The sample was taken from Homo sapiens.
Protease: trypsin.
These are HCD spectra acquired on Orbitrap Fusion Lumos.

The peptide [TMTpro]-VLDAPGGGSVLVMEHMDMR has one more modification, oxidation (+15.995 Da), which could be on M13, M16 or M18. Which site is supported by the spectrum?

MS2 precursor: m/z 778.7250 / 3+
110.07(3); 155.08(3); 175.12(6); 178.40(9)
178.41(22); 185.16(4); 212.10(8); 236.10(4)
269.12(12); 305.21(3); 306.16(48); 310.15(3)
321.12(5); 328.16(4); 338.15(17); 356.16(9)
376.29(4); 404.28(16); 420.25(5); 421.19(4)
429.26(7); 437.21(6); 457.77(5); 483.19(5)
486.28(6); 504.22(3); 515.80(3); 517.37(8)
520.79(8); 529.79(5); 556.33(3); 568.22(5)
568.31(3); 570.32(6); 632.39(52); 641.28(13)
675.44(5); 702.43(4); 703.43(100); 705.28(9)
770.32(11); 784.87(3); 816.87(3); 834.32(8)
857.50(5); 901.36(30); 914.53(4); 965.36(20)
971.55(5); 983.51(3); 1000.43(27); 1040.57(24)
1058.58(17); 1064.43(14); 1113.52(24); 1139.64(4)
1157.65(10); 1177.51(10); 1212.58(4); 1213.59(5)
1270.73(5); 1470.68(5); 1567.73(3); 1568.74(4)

Supporting ion data: y(2) at 306.16 and y(3) at 421.19. Fit: M16, not M18. The fragment evidence, y(4) at 568.22, y(5) at 705.28 and y(6) at 834.32, agrees with M16 but not with M13. The modification is on M16: [TMTpro]-VLDAPGGGSVLVMEHM[Oxidation]DMR.

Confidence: confident, 99%
Interpreted peaks:
H immonium: 110.07
PG internal: 155.08
y(1): 175.12
PGG internal: 212.10
PGGG internal: 269.12
tag ion: 305.21
y(2): 306.16
PGGGS internal: 356.16
a(1): 376.29
b(1): 404.28
y(3): 421.19
y(7)²⁺: 483.19
y(4)-CH4SO: 504.22
b(2): 517.37
y(4): 568.22
b(3): 632.39
y(5)-CH4SO: 641.28
a(4): 675.44
b(4): 703.43
y(5): 705.28
y(6)-CH4SO: 770.32
y(6): 834.32
b(6): 857.50
y(7)-CH4SO: 901.36
b(7): 914.53
y(7): 965.36
b(8): 971.55
y(8)-CH4SO: 1000.43
b(9)-H2O: 1040.57
b(9): 1058.58
y(8): 1064.43
y(9)-CH4SO: 1113.52
b(10)-H2O: 1139.64
b(10): 1157.65
y(9): 1177.51
y(10)-CH4SO: 1212.58
y(10)-CH4SO isotope: 1213.59
b(11): 1270.73
y(14)-CH4SO: 1470.68
y(15)-CH4SO: 1567.73
y(15)-CH4SO isotope: 1568.74